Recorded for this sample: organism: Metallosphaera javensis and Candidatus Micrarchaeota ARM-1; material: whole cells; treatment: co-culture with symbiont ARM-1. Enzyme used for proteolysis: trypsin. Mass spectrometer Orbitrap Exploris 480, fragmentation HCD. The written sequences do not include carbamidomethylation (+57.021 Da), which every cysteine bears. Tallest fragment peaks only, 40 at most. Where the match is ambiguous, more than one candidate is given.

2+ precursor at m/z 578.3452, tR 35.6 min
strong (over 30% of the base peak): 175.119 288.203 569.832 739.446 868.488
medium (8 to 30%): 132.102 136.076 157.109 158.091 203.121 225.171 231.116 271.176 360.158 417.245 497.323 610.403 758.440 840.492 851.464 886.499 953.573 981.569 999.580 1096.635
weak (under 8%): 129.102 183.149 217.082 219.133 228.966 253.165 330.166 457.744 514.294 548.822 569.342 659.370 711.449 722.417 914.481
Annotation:
y1 +R	175.119
y2 +L	288.203
y3 +E	417.245
y5 +LE	659.370
y6 +V	758.440
y7 +Q	886.499
y8 +I	999.580
b4	497.323
b5 +L	610.403
b6 +E	739.446
b7 +E	868.488
b8 +L	981.569
y1-H2O	157.109
y1-NH3	158.091
y2-NH3	271.176
b2-NH3	253.165
b6-NH3	722.417
b7-NH3	851.464
a6	711.449
a7	840.492
a8	953.573
precursor-H2O++	569.342
precursor-NH3++	569.832
Rank 1: RIQVLEELR
Certainty: secure
Competing matches: none
Modifications: none
Chemical formula: C50H90N16O15
Theoretical neutral mass: 1154.6772 Da
Mass error: -1.1 ppm
Bonds covered: 8 of 8
Residues the ladder does not order: none